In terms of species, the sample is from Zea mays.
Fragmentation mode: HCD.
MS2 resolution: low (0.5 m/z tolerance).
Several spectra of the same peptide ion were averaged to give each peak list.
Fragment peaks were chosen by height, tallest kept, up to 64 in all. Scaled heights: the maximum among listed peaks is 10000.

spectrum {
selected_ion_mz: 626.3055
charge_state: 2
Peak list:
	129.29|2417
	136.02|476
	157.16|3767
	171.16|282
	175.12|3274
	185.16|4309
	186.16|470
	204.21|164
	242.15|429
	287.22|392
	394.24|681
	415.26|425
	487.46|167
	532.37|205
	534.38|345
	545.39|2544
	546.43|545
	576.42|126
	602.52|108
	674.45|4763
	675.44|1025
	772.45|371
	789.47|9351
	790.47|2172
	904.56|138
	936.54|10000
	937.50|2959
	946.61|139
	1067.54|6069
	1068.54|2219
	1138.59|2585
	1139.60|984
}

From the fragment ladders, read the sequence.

Given a precursor m/z of 626.3055 and a charge of 2+, the neutral mass equals 1250.596 Da.

y series | from C-terminus | start H2O + H+ (19.018):
y1 175.12: +156.10 = R
y ion 545.39: +370.27 = residues not identified by this step
y ion 674.45: +129.06 = E
y ion 789.47: +115.02 = D
y ion 936.54: +147.07 = F
y ion 1067.54: +131.00 = M
y ion 1138.59: +71.05 = A
Gap from the last y ion to MH+: 113.01 = L/I

That gives LAMFDE[370.27]R; these steps do not settle the rest. Each L may be isoleucine.

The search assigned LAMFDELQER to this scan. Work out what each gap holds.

LQE accounts for the 370.27 gap (calc. 370.185).
The peptide's calculated mass is 1250.597 Da.

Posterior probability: 99%
Fragment annotation: 175.12: y1 +R, 545.39: y4 +LQE, 674.45: y5 +E, 789.47: y6 +D, 936.54: y7 +F, 1067.54: y8 +M, 534.38: y8^2+, 1138.59: y9 +A, 185.16: b2 +LA, 287.22: y2-NH3, 415.26: y3-NH3, 772.45: y6-NH3, 157.16: a2, 546.43: y4 13C, 675.44: y5 13C, 790.47: y6 13C, 937.50: y7 13C, 1068.54: y8 13C, 1139.60: y9 13C